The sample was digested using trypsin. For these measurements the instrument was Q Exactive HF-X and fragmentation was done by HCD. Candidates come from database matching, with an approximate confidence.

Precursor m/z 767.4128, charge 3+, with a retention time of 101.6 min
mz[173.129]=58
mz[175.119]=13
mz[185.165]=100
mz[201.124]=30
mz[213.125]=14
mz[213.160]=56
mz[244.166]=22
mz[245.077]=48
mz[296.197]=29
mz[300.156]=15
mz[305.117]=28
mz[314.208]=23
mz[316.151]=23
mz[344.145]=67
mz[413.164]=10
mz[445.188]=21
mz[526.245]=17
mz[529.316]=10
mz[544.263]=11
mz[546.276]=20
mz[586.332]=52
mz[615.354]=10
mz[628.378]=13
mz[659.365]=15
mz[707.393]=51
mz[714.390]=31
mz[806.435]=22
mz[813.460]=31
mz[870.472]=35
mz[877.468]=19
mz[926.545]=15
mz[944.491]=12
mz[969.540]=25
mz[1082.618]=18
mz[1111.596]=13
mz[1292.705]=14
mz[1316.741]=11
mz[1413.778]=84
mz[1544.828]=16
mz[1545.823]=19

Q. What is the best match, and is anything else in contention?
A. LVTVDEVMPSFLVAFKETFK - almost certain, 99%

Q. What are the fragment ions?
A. 870.472 y7 | 969.540 y8 | 1082.618 y9 | 615.354 y10 2+ | 1413.778 y12 | 707.393 y12 2+ | 1544.828 y13 | 944.491 y16 2+ | 213.160 b2 | 314.208 b3 | 296.197 b3-H2O | 185.165 a2 | 173.129 int. VT-CO | 201.124 int. VT | 245.077 int. DE | 316.151 int. TVD | 344.145 int. VDE | 1545.823 y13 isotope

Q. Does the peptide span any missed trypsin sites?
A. Missed cleavage count: 1; located after K16.

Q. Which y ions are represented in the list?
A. y7, y8, y9, y10, y12, y13 and y16.

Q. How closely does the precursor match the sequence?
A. Calculation gives m/z 767.4131, hence an error of -0.4 ppm.

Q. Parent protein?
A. Octanoyl-[acyl-carrier-protein]:protein N-octanoyltransferase LIPT2, mitochondrial (Lipt2, Q9D009), residues 202 to 221.